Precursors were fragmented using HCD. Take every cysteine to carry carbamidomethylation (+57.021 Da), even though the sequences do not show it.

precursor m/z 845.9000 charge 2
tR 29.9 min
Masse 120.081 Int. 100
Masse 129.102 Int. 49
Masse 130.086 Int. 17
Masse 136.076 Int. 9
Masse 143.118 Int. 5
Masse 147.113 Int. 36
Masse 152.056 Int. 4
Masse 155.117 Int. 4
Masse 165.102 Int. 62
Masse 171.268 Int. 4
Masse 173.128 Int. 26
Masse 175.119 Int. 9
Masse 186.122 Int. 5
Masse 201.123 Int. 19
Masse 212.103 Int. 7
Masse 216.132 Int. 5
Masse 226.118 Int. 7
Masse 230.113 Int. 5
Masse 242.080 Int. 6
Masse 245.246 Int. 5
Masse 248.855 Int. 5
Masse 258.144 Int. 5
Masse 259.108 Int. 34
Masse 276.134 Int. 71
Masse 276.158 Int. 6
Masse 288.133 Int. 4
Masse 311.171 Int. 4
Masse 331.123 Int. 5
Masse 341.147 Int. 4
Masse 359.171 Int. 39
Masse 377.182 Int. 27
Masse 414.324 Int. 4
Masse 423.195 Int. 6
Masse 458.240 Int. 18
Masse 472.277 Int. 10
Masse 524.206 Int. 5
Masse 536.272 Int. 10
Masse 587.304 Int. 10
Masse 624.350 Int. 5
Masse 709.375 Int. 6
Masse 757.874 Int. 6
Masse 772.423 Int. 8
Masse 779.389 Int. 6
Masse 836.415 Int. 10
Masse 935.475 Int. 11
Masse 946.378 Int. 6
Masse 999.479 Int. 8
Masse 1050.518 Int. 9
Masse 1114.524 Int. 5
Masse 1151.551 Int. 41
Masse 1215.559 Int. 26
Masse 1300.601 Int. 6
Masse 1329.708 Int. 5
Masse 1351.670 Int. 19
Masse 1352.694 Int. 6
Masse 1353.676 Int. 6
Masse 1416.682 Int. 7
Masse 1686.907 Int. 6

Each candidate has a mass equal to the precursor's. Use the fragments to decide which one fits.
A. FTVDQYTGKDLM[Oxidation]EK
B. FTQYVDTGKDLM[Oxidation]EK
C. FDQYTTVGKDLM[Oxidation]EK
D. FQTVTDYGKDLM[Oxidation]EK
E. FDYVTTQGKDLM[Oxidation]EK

Best fit: D
Matched b and y fragment ions: 6 for A, 8 for B, 7 for C, 11 for D and 6 for E.

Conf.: high, 99%
Interpreted peaks:
m/z 147.113: y1 +K
m/z 276.158: y2 +E
m/z 423.195: y3 +M[Oxidation]
m/z 536.272: y4 +L
m/z 779.389: y6 +KD
m/z 836.415: y7 +G
m/z 999.479: y8 +Y
m/z 1114.524: y9 +D
m/z 1215.559: y10 +T
m/z 276.134: b2 +FQ
m/z 377.182: b3 +T
m/z 129.102: y1-H2O
m/z 130.086: y1-NH3
m/z 258.144: y2-H2O
m/z 472.277: y4-CH4SO
m/z 587.304: y5-CH4SO
m/z 772.423: y7-CH4SO
m/z 1151.551: y10-CH4SO
m/z 1351.670: y12-CH4SO
m/z 259.108: b2-NH3
m/z 359.171: b3-H2O
m/z 458.240: b4-H2O
m/z 173.128: internal TV-CO
m/z 186.122: internal GK
m/z 201.123: internal TV
m/z 212.103: internal QT-H2O
m/z 230.113: internal QT
m/z 120.081: imm. F
m/z 136.076: imm. Y